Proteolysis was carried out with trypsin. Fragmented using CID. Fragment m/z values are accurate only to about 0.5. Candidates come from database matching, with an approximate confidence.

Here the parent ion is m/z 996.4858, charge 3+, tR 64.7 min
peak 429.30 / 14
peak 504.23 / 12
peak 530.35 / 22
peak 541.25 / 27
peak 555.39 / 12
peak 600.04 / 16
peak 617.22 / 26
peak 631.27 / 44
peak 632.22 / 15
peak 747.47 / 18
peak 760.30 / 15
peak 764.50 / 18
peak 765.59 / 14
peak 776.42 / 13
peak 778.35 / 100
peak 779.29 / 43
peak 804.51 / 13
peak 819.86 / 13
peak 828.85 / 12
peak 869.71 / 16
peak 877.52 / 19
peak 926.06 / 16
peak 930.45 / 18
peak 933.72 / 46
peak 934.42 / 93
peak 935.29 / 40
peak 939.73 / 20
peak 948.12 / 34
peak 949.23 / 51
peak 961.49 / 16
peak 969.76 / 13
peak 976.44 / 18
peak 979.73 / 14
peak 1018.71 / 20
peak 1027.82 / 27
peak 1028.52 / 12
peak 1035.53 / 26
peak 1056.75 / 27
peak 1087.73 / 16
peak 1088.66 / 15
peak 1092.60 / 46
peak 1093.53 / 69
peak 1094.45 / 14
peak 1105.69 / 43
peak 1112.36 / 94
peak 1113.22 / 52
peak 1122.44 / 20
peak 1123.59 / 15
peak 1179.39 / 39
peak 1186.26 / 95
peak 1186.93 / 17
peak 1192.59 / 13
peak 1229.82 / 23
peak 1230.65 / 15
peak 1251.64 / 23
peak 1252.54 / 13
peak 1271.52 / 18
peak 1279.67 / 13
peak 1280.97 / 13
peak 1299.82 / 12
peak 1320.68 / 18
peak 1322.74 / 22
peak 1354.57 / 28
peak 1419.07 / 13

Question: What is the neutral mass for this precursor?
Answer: 2986.436 Da, which is the difference m/z − 1.00728 multiplied by 3.

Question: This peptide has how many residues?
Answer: It contains 27 residues.

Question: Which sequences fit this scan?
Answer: DPTNIK(+6)WGEAGAEYVVESTGVFTTM(ox)EK(+6)
Chance of being right: 99%
Could also be: nothing close

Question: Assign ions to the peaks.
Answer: 429.30 = y3; 530.35 = y4; 631.27 = y5; 778.35 = y6; 877.52 = y7; 934.42 = y8; 1035.53 = y9; 1122.44 = y10; 1251.64 = y11; 1280.97 = y23^2; 541.25 = b5; 819.86 = b15^2; 933.72 = b17^2; 1027.82 = b19^2; 1105.69 = b21^2; 1179.39 = b22^2; 1229.82 = b23^2; 1018.71 = b19-H2O^2; 632.22 = y5+i; 779.29 = y6+i; 935.29 = y8+i; 1123.59 = y10+i; 1252.54 = y11+i

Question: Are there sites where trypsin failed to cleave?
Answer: No.

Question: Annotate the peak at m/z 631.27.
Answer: Ion y5 is the peak at m/z 631.27: the last 5 residues (TTMEK), charge 1+.